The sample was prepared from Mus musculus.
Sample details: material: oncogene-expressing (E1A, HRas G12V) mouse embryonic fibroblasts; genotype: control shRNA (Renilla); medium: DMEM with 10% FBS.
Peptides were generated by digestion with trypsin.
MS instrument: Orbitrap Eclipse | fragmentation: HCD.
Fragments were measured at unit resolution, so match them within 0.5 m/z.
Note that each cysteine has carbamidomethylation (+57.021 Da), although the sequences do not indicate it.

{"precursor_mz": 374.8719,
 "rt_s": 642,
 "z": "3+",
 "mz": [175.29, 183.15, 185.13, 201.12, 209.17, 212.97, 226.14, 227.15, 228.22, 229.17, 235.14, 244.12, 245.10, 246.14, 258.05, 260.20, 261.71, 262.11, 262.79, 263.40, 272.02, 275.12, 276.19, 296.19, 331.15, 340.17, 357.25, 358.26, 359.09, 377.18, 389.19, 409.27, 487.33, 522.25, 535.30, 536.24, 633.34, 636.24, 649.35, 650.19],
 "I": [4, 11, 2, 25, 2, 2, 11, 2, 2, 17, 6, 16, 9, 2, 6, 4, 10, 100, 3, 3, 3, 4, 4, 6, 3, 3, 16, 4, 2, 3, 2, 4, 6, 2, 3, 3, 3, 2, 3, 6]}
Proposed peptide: SLHLVSSHSR [probable, 90%]
PTMs: none | Chemical formula: C47H79N17O15 | Calculated monoisotopic mass: 1121.5942 Da | Precursor error: -0.3 ppm | Matched intensity: 51% | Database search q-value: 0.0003 | From protein: Tubulin-specific chaperone D (Tbcd, Q8BYA0) | Residues: 715-724 | Organism: Mus musculus | Observed mass: 1121.594 Da
Ion assignments:
ion	m/z
y2	262.11
b2	201.12
y2-H2O or y4^2	244.12
b4^2	226.14
b2-H2O	183.15